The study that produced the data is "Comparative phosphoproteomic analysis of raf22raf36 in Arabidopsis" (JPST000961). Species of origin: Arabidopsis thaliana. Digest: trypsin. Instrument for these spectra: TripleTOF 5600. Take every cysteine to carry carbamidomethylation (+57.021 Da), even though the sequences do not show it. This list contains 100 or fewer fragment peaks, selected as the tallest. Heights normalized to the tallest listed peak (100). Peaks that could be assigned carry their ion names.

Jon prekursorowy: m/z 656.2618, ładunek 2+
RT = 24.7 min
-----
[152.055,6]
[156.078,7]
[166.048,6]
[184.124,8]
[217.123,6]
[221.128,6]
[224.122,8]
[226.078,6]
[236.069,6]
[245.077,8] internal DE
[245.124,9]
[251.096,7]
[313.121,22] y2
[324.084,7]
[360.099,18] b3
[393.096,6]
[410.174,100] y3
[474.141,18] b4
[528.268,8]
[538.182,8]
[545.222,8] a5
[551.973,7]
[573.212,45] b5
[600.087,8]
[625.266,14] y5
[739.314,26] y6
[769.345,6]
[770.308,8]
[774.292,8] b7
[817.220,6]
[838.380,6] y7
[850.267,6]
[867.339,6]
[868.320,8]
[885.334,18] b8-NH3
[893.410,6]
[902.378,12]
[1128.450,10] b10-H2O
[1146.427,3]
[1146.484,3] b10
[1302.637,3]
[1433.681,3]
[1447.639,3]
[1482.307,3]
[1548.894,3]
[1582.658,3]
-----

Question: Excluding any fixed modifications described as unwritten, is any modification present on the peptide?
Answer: Yes. Modification(s): oxidation on M11.

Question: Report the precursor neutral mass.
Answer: 1310.509 Da, found by subtracting 1.00728 from the m/z and multiplying the difference by 2.

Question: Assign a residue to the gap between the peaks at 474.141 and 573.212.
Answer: For a gap of 99.071, the match is valine (V), with residue mass 99.068.

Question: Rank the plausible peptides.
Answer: DDENVNSQPFM(ox)
Confidence: 99%

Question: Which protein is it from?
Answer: Ribulose bisphosphate carboxylase large chain (rbcL, O03042), residues 202 to 212 (shared; other genes: 3).

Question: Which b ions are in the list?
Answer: b3, b4, b5, b7 and b10.